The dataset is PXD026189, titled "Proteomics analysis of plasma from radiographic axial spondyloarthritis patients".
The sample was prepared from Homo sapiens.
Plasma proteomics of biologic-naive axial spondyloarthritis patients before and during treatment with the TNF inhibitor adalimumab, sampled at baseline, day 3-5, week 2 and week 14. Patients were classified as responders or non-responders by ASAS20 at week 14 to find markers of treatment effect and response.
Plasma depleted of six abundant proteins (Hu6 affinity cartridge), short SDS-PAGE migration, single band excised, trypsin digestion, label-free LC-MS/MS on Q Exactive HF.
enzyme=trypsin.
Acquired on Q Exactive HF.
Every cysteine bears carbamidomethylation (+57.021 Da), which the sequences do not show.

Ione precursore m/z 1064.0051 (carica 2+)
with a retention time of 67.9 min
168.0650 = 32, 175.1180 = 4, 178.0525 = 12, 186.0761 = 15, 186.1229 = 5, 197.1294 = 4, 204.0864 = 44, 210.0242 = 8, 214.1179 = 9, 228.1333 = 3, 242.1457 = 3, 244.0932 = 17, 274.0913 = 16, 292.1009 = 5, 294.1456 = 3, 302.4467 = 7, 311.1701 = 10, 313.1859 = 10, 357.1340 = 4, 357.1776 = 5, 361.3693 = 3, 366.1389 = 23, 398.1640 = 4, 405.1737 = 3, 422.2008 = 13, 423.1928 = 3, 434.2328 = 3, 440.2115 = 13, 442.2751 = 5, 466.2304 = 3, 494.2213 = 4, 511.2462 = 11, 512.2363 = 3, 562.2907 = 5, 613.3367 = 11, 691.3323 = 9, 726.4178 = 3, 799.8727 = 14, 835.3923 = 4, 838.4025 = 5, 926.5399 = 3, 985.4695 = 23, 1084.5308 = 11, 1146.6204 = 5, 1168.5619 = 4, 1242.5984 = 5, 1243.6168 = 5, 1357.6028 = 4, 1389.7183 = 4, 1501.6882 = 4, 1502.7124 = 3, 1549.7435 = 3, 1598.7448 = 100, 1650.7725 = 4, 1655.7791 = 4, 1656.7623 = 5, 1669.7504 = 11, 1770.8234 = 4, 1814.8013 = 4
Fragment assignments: y1+ (175.1180), y4+ (434.2328), y5+ (562.2907), y6+ (691.3323), y7+ (838.4025), y8+ (985.4695), y9+ (1084.5308), y11+ (1242.5984), y14+ (1501.6882), y15+ (1598.7448), y15++ (799.8727), y16+ (1669.7504), y16++ (835.3923), y17+ (1770.8234), b2+ (244.0932), b3+ (357.1776), b4-H2O+ (440.2115), b5-H2O+ (511.2462), b5-NH3+ (512.2363), internal-NL (228.1333), internal-FEQ (405.1737)
Call: ENLTAPGSDSAVFFEQGTTR [confident]
PTMs: none; Cleavages seen: 13 of 19; Protein: Ceruloplasmin (CP, P00450); Organism: Homo sapiens
Apparently also in the isolation window: NVVYTCNEGYSLIGNPVAR [z=2] - b2+ (214.1179), b3+ (313.1859), y4+ (442.2751), y6+ (613.3367), y7+ (726.4178), y9+ (926.5399), y11+ (1146.6204), y14+ (1549.7435)